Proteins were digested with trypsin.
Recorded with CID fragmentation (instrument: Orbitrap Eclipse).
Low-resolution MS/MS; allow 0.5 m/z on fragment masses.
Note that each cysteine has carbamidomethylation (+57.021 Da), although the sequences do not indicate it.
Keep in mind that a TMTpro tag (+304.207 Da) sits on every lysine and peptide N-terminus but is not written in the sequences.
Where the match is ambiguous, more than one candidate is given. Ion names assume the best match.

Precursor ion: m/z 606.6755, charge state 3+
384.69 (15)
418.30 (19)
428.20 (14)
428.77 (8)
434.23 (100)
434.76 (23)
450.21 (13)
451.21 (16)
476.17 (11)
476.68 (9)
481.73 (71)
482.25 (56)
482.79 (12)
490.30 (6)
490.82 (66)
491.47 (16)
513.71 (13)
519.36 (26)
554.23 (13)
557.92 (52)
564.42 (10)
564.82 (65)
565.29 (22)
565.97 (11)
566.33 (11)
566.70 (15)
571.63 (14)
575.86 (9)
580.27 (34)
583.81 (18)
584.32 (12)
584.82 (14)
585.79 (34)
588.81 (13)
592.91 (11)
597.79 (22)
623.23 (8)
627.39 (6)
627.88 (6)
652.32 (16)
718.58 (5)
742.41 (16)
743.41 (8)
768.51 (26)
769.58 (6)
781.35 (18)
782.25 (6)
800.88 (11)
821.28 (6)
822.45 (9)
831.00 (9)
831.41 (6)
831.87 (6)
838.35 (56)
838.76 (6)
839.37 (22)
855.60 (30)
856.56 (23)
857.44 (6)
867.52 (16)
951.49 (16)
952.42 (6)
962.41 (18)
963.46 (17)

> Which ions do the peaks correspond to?
450.21: y3 | 565.29: y4 | 652.32: y5 | 781.35: y6 | 838.35: y7 | 951.49: y8 | 476.17: y8++ | 418.30: b1 | 768.51: b5 | 867.52: b6 | 490.82: b7++ | 519.36: b8++ | 583.81: b9++ | 627.39: b10++ | 822.45: b13++ | 481.73: b7-H2O++ | 769.58: b5 13C | 782.25: y6 13C | 952.42: y8 13C

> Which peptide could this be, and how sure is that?
- LPPGVVLGESDFQR (0.99)

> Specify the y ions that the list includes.
y3, y4, y5, y6, y7 and y8.

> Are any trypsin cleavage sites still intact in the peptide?
Missed cleavages: none.

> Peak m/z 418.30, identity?
mz=418.30; ion=b1; description=the first residue (L), charge 1+

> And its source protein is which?
Lipoprotein LpqB (lpqB, A0A291Q9P2), residues 183 to 196.